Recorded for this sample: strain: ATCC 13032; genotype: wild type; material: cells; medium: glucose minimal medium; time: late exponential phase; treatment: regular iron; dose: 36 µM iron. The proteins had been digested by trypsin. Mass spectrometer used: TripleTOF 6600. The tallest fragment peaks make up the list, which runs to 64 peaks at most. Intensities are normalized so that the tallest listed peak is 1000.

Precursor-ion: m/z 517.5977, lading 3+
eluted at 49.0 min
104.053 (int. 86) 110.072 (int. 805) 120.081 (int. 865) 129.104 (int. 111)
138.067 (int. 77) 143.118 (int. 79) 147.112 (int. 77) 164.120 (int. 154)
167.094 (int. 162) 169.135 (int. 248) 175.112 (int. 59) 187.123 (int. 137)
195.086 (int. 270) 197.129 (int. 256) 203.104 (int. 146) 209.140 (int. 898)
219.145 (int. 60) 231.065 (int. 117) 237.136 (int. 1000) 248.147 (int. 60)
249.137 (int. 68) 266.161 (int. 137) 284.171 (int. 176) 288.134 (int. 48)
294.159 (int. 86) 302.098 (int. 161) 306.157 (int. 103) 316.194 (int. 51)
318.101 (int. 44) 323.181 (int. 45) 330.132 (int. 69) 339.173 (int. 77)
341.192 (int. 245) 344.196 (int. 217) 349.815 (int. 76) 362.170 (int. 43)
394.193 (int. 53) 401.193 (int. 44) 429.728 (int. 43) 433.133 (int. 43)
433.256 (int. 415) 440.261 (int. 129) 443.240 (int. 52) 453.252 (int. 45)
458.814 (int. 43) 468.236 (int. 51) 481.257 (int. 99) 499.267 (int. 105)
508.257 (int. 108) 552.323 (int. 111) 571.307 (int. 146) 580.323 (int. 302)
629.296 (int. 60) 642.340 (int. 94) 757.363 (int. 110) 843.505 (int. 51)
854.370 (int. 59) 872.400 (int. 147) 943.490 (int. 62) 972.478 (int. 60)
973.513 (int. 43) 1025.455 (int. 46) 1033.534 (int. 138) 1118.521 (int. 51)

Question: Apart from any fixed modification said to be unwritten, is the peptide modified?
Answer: No modifications to list.

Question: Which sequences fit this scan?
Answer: HVPVFVDDAMVGHK - 99%

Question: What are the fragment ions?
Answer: 104.053 (M immonium), 110.072 (H immonium), 120.081 (F immonium), 129.104 (y1-H2O+), 147.112 (y1+), 167.094 (int GH-CO), 169.135 (int VP-CO), 195.086 (int GH), 197.129 (int VP), 209.140 (a2+), 237.136 (b2+), 266.161 (y2-H2O+), 284.171 (y2+), 302.098 (int DDA), 323.181 (y3-H2O+), 341.192 (y3+), 344.196 (int PVF), 362.170 (int FVD), 433.256 (b4+), 440.261 (y4+), 571.307 (y5+), 580.323 (b5+), 642.340 (y6+), 757.363 (y7+), 854.370 (y8-H2O+), 872.400 (y8+), 1118.521 (y10+)